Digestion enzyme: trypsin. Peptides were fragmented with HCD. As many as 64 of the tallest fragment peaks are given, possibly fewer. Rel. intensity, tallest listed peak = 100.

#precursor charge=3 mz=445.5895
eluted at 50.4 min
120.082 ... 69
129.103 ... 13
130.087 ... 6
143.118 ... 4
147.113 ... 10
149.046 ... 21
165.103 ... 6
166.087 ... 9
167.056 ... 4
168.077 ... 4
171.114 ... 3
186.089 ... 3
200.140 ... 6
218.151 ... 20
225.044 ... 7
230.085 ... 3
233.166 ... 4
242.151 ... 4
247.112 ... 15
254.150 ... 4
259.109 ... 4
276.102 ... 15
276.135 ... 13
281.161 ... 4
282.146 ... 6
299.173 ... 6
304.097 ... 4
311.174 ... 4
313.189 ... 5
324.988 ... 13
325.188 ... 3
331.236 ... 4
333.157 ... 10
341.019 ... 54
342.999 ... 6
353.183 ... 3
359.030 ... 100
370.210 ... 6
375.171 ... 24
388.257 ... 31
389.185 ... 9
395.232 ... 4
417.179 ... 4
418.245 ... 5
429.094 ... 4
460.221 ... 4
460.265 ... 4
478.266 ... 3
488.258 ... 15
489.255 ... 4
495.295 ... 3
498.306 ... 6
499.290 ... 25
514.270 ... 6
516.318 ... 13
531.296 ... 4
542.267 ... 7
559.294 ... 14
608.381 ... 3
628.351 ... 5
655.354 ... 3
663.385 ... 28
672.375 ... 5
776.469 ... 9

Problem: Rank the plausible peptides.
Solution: VM[+15.9949]QLALFQGIAK
Estimated confidence: firm, 99%

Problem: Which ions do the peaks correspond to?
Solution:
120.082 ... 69 F immonium
129.103 ... 13 y1-H2O
130.087 ... 6 y1-NH3
143.118 ... 4 internal-GI-CO
147.113 ... 10 y1
149.046 ... 21 none
165.103 ... 6 none
166.087 ... 9 none
167.056 ... 4 none
168.077 ... 4 none
171.114 ... 3 internal-GI
186.089 ... 3 internal-QG
200.140 ... 6 y2-H2O
218.151 ... 20 y2
225.044 ... 7 none
230.085 ... 3 none
233.166 ... 4 none
242.151 ... 4 internal-QL
247.112 ... 15 b2
254.150 ... 4 none
259.109 ... 4 none
276.102 ... 15 internal-M[+15.9949]Q
276.135 ... 13 internal-FQ
281.161 ... 4 none
282.146 ... 6 none
299.173 ... 6 internal-QGI
304.097 ... 4 none
311.174 ... 4 b3-CH4SO
313.189 ... 5 internal-QLA
324.988 ... 13 none
325.188 ... 3 none
331.236 ... 4 y3
333.157 ... 10 internal-FQG
341.019 ... 54 none
342.999 ... 6 none
353.183 ... 3 none
359.030 ... 100 none
370.210 ... 6 internal-QGIA
375.171 ... 24 b3
388.257 ... 31 y4
389.185 ... 9 internal-M[+15.9949]QL
395.232 ... 4 none
417.179 ... 4 none
418.245 ... 5 none
429.094 ... 4 none
460.221 ... 4 internal-M[+15.9949]QLA
460.265 ... 4 none
478.266 ... 3 none
488.258 ... 15 b4
489.255 ... 4 none
495.295 ... 3 b5-CH4SO
498.306 ... 6 none
499.290 ... 25 y5-NH3
514.270 ... 6 none
516.318 ... 13 y5
531.296 ... 4 a5
542.267 ... 7 b5-NH3
559.294 ... 14 b5
608.381 ... 3 b6-CH4SO
628.351 ... 5 none
655.354 ... 3 b6-NH3
663.385 ... 28 y6
672.375 ... 5 b6
776.469 ... 9 y7

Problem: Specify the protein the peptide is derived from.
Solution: Peptidylprolyl isomerase domain and WD repeat-containing protein 1 (PPWD1, Q96BP3), residues 400 to 411.

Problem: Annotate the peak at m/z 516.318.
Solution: mz=516.318; ion=y5; description=the last 5 residues (QGIAK), charge 1+

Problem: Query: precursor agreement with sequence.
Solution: With a calculated m/z of 445.5882, the error comes to +2.9 ppm.